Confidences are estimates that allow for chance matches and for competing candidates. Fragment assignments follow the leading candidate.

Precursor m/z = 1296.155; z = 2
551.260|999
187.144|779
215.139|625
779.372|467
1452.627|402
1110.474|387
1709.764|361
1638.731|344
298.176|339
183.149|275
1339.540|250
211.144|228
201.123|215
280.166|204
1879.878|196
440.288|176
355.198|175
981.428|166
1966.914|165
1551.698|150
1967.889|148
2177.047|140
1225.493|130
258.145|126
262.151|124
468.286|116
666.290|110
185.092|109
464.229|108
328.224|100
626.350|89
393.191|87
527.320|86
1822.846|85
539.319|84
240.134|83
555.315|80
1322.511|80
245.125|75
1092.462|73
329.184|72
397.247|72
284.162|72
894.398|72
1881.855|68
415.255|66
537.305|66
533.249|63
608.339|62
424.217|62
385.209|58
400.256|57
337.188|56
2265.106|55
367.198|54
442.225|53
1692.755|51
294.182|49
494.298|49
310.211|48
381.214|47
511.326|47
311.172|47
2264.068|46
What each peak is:
- 183.149: int(PL-CO)
- 185.092: int(SP)
- 187.144: a2
- 201.123: int(IS)
- 211.144: int(PL)
- 215.139: b2
- 240.134: int(LSG-H2O)
- 245.125: y2-NH3
- 258.145: int(LSG)
- 262.151: y2
- 280.166: int(ISP-H2O)
- 298.176: int(ISP)
- 310.211: b3-H2O
- 328.224: b3
- 329.184: int(SGLA)
- 355.198: int(PLSG)
- 385.209: int(SPLS)
- 393.191: y3
- 397.247: b4-H2O
- 415.255: b4
- 464.229: y4
- 494.298: b5-H2O
- 533.249: y5-H2O
- 539.319: int(PLSGLA)
- 551.260: y5
- 666.290: y6
- 779.372: y7
- 894.398: y8
- 981.428: y9
- 1092.462: y10-H2O
- 1110.474: y10
- 1225.493: y11
- 1322.511: y12-NH3
- 1339.540: y12
- 1452.627: y13
- 1551.698: y14
- 1638.731: y15
- 1709.764: y16
- 1822.846: y17
- 1879.878: y18
- 1966.914: y19
- 2177.047: y21
- 2264.068: y22
Top candidate: TIISPLSGLASVLNDESDLDSAMSR (0.99)
Theoretical neutral mass: 2590.2796 Da; Share of listed intensity explained: 85%; Bonds covered: 21 of 24; Protein's organism: Chlamydomonas reinhardtii; Stretches of unproven order: T1-I2, P5-L6, S24-R25

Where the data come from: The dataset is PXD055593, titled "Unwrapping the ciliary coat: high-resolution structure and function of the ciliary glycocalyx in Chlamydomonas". organism=Chlamydomonas reinhardtii. The peptides come from proteins digested with trypsin. Recorded with HCD fragmentation (instrument: Q Exactive HF).